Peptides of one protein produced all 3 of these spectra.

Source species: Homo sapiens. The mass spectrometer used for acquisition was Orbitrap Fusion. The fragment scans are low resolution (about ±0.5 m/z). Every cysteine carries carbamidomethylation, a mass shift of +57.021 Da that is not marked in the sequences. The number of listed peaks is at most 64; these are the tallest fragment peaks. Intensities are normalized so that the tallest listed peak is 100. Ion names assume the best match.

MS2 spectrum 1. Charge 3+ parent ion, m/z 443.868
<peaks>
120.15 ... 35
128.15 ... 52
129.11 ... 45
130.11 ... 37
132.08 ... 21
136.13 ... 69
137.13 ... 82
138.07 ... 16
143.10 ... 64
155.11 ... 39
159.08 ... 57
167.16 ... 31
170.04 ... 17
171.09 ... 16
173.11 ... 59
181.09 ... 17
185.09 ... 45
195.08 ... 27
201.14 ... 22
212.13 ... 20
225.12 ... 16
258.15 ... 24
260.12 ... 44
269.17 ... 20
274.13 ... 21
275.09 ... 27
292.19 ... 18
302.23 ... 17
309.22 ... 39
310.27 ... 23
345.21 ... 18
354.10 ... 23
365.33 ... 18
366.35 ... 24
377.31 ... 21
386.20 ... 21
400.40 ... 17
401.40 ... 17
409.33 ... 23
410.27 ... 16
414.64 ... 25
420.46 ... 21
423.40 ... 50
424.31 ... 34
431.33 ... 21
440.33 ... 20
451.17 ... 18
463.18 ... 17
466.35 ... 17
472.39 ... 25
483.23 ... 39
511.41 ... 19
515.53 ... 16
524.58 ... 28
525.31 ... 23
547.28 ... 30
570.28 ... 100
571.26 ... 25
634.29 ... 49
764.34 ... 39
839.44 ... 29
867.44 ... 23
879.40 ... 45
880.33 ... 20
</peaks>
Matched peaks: 159.08 -> immonium W, 167.16 -> y1-H2O, 173.11 -> a2, 185.09 -> y1, 201.14 -> b2, 377.31 -> y10+++ or y7-H2O++, 386.20 -> y7++ or y3-NH3, 414.64 -> y8++, 472.39 -> y9++, 547.28 -> y5, 634.29 -> y6
Peptide call: VTWDGHSGSM[Oxidation]AR[Label:13C(6)15N(4)]
ID confidence: confident

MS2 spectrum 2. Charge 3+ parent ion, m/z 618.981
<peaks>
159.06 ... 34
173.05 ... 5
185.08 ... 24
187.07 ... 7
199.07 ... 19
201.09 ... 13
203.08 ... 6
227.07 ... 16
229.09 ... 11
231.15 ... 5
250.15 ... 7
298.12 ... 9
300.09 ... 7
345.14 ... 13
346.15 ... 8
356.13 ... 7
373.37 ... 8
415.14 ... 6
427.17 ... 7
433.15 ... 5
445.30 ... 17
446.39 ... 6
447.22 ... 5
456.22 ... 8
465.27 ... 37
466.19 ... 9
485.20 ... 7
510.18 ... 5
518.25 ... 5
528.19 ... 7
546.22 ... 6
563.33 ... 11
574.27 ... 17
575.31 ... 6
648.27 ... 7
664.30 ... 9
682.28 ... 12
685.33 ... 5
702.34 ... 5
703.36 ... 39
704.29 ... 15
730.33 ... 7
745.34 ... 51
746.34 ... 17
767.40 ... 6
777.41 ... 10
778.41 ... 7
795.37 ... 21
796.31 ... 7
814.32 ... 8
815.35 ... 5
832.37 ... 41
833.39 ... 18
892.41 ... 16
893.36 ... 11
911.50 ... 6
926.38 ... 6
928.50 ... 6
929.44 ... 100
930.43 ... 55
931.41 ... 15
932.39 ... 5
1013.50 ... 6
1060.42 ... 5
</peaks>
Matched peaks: 185.08 -> y1, 250.15 -> b2, 298.12 -> y2 or b5++, 445.30 -> y3, 446.39 -> y3 isotope, 456.22 -> y7-H2O++, 465.27 -> y7++, 574.27 -> y4, 575.31 -> y4 isotope, 664.30 -> b6-H2O, 682.28 -> b6, 685.33 -> y5-H2O, 703.36 -> y5, 704.29 -> y5 isotope, 777.41 -> b7-H2O, 795.37 -> b7, 796.31 -> b7 isotope, 814.32 -> y6-H2O, 832.37 -> y6, 833.39 -> y6 isotope, 926.38 -> b8, 929.44 -> y7, 930.43 -> y7 isotope, 1060.42 -> y8
Peptide call: LK[Label:13C(6)15N(2)]TEDSLMPEEEFLR[Label:13C(6)15N(4)]
ID confidence: confident

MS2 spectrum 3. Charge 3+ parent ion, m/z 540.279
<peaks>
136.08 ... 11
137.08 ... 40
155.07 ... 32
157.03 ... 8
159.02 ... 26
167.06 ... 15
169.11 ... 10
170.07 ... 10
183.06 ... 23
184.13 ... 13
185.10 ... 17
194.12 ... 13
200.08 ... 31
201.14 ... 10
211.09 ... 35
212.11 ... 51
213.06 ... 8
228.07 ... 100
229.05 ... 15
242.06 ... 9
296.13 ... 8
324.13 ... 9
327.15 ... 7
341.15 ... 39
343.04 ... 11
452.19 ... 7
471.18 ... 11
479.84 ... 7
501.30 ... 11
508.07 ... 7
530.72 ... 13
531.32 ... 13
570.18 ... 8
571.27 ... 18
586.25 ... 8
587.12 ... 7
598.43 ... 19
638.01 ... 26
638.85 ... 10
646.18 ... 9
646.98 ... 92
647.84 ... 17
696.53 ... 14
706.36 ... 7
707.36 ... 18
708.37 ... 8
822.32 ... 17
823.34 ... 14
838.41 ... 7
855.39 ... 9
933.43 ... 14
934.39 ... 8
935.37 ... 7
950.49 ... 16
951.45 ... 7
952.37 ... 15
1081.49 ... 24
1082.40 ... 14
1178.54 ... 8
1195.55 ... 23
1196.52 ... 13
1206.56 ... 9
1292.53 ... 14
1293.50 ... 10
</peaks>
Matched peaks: 137.08 -> y1-H2O, 155.07 -> y1, 159.02 -> immonium W, 200.08 -> a2, 211.09 -> b2-NH3, 228.07 -> b2, 324.13 -> y2-NH3, 327.15 -> b3, 341.15 -> y2, 452.19 -> y3-H2O, 571.27 -> y4, 598.43 -> y9++, 646.98 -> y10++, 696.53 -> y11++, 707.36 -> y5, 708.37 -> y5 isotope, 822.32 -> y6, 933.43 -> y7-NH3, 934.39 -> y7-NH3 isotope, 950.49 -> y7, 951.45 -> y7 isotope, 1081.49 -> y8, 1082.40 -> y8 isotope, 1178.54 -> y9-NH3, 1195.55 -> y9, 1196.52 -> y9 isotope, 1292.53 -> y10, 1293.50 -> y10 isotope
Peptide call: VQVPNMQDK[Label:13C(6)15N(2)]TEWK[Label:13C(6)15N(2)]
ID confidence: confident

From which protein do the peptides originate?
Splicing factor 3A subunit 1 (SF3A1, Q15459).

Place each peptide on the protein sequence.
VTWDGHSGSMAR (500-511), LKTEDSLMPEEEFLR (685-699), VQVPNMQDKTEWK (709-721).

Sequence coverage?
40 of 793 residues; coverage 5%.